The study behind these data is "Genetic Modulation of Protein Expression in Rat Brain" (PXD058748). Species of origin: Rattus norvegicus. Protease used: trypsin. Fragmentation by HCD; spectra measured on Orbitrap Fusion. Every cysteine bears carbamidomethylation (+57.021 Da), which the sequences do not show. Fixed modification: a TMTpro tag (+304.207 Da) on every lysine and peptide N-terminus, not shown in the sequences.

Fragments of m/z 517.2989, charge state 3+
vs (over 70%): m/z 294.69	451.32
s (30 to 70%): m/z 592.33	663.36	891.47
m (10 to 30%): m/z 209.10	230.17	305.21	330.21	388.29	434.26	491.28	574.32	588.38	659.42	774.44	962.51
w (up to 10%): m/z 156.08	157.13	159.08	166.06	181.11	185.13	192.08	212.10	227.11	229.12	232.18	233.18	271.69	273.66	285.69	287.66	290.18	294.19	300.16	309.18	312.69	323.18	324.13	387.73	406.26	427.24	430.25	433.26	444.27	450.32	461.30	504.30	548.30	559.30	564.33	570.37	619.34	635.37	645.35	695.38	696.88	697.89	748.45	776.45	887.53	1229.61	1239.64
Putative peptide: EGTALDAHK
Conf.: 99%
Chemical formula: C55[13C]14H114N14[15N]4O21
Calculated monoisotopic mass: 1548.8757 Da
Mass error: -0.5 ppm
Explained intensity: 79%
Bond coverage: 8 of 8
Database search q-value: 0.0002
Species: Rattus norvegicus
Fragment assignments:
- y1 +K, 451.32
- y2 +H, 588.38
- y2²⁺, 294.69
- y3 +A, 659.42
- y3²⁺, 330.21
- y4 +D, 774.44
- y4²⁺, 387.73
- y5 +L, 887.53
- y5²⁺, 444.27
- b1 +E, 434.26
- b2 +G, 491.28
- b3 +T, 592.33
- b4 +A, 663.36
- b5 +L, 776.45
- b6 +D, 891.47
- b7 +A, 962.51
- y2-H2O, 570.37
- b3-H2O, 574.32
- b4-H2O, 645.35
- a1, 406.26
- a3, 564.33
- a4, 635.37
- a5, 748.45
- int(AL-CO), 157.13
- int(GT), 159.08
- int(AH-CO), 181.11
- int(AL), 185.13
- int(AH), 209.10
- int(LD), 229.12
- int(ALD), 300.16
- int(DAH), 324.13
- tag ion, 305.21